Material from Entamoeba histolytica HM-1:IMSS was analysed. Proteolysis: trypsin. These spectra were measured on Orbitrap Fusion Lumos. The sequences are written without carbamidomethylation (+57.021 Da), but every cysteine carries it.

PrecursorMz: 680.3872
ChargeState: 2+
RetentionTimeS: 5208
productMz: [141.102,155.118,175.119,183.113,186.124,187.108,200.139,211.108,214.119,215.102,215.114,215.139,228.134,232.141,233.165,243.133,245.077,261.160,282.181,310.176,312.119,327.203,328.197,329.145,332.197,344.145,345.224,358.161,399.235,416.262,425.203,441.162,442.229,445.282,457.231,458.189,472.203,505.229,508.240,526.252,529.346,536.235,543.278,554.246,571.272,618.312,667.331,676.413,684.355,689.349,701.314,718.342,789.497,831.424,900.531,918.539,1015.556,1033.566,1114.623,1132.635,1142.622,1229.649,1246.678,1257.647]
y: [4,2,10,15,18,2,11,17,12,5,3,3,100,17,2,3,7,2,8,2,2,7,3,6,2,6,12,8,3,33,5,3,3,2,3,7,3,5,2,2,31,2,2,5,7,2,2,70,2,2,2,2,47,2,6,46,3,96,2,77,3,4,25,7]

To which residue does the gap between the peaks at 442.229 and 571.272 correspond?
The gap equals 129.043 and corresponds to glutamate (E), which has a residue mass of 129.043.

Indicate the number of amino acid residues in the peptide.
Residues: 12.

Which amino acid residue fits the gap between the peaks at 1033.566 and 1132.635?
Gap 99.069: valine (V), residue mass 99.068.

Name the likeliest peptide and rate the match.
INVDELFIALGR (0.99)

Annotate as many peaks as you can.
y1 = 175.119, y2 = 232.141, y3 = 345.224, y4 = 416.262, y5 = 529.346, y6 = 676.413, y7 = 789.497, y8 = 918.539, y9 = 1033.566, y10 = 1132.635, y11 = 1246.678, b2 = 228.134, b3 = 327.203, b4 = 442.229, b5 = 571.272, b6 = 684.355, b7 = 831.424, y2-NH3 = 215.114, y3-NH3 = 328.197, y4-NH3 = 399.235, y8-H2O = 900.531, y10-H2O = 1114.623, y11-NH3 = 1229.649, b2-NH3 = 211.108, b3-NH3 = 310.176, b4-NH3 = 425.203, b5-NH3 = 554.246, b6-NH3 = 667.331, a2 = 200.139, a5 = 543.278, internal-NV-CO = 186.124, internal-VD-CO = 187.108, internal-NV = 214.119, internal-VD = 215.102, internal-EL-CO = 215.139, internal-LF-CO = 233.165, internal-EL = 243.133, internal-DE = 245.077, internal-LF = 261.160, internal-NVD = 329.145, internal-FIA = 332.197, internal-VDE = 344.145, internal-DEL = 358.161, internal-LFIA = 445.282, internal-VDEL = 457.231, internal-NVDE = 458.189, internal-DELF = 505.229

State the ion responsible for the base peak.
Peak at m/z 228.134, assigned b2: the first 2 residues (IN), charge 1+.

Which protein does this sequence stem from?
small monomeric GTPase (EHI_198330, C4MA96), residues 152 to 163.

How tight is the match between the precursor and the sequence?
Taking 680.3852 as the calculated m/z, the error equals +3.0 ppm.